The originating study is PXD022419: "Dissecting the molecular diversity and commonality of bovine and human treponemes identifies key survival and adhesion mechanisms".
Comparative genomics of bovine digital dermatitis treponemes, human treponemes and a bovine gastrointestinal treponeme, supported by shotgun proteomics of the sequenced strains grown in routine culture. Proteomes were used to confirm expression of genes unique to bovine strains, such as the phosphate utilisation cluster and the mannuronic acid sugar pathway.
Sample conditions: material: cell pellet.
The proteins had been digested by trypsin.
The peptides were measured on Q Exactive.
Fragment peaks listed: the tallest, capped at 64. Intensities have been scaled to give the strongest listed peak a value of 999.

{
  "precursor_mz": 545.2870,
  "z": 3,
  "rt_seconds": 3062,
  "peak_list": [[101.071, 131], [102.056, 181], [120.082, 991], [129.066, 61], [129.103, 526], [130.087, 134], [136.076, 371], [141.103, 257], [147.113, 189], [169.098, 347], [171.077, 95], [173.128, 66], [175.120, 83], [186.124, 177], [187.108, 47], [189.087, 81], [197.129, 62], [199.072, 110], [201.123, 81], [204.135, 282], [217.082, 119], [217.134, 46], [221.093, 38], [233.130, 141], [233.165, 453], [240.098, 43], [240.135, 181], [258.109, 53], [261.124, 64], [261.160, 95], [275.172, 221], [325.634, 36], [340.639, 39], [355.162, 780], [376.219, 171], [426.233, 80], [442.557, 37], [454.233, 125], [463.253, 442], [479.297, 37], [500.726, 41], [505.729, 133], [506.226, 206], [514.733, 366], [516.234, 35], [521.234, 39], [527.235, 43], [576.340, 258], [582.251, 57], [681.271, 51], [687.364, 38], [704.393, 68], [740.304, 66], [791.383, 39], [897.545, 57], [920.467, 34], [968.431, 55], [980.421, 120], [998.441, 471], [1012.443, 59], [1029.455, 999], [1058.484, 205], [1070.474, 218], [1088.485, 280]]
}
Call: IFPAADVSEQISTAGK (prob. 0.99)
Modifications: none
Elemental formula: C72H116N18O25
Theoretical neutral mass: 1632.8359 Da
Error: +2.0 ppm
Share of listed intensity explained: 49%
Bonds covered: 9 of 15
Stretches of unproven order: I1-F2, P3-V7, S8-E9
Fragment assignments: 147.11 y1+ | 204.14 y2+ | 275.17 y3+ | 376.22 y4+ | 463.25 y5+ | 576.34 y6+ | 704.39 y7+ | 920.47 y9+ | 261.16 b2+ | 129.10 y1-H2O+ | 130.09 y1-NH3+ | 186.12 y2-H2O+ | 187.11 y2-NH3+ | 687.36 y7-NH3+ | 233.17 a2+ | 240.14 internal PAA | 258.11 internal AAD | 355.16 internal PAAD | 454.23 internal PAADV | 101.07 immonium Q | 102.06 immonium E | 120.08 immonium F